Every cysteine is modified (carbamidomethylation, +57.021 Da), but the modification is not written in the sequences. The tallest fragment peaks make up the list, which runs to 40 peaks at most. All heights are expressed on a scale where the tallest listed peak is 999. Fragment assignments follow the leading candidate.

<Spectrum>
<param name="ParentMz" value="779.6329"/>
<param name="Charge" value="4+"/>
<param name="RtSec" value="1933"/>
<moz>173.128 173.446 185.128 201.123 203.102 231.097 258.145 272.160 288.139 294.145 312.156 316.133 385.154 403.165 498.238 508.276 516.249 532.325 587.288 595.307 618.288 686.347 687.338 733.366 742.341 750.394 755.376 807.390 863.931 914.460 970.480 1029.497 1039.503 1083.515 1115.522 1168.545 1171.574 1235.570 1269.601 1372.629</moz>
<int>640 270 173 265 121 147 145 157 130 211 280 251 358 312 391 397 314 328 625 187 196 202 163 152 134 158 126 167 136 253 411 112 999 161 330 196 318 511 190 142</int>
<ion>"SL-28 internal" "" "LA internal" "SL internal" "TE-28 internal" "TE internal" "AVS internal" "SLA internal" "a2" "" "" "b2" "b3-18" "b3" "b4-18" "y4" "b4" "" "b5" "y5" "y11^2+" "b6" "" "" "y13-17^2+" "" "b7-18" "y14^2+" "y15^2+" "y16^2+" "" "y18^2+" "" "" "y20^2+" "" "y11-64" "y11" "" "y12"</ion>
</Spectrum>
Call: [Acetyl]-LCSLAVSLGDTETLIQHPASM[Oxidation]THSPYTK
Certainty: high, 85%
Could also be: other, very low, 15%
Mods: acetylation on the N-terminus and oxidation on M21 | Chemical formula: C134H215N35O46S2 | Calculated monoisotopic mass: 3114.5002 Da | Precursor mass error: +0.7 ppm | Explained intensity: 67% | Bond coverage: 14 of 27 | Source protein: L-methionine gamma-lyase (FN1419, Q8RDT4) | Position in protein: 332-359 | Organism: Fusobacterium nucleatum | Observed mass: 3114.502 Da | Order not fixed by the main ion series: L1-C2, S7-L8, G9-D10, T11-E12, I15-Q16, P18-H23, P25-K28

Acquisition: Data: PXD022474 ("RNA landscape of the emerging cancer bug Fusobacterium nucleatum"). Species: Fusobacterium nucleatum subsp. nucleatum ATCC 23726. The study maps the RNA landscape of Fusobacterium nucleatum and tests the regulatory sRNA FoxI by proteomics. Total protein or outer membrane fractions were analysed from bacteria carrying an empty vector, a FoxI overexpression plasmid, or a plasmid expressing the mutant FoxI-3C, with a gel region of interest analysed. The sample: strain: ATCC 23726. Peptides were produced with trypsin as the protease. How were the spectra acquired? On Orbitrap Fusion, using HCD.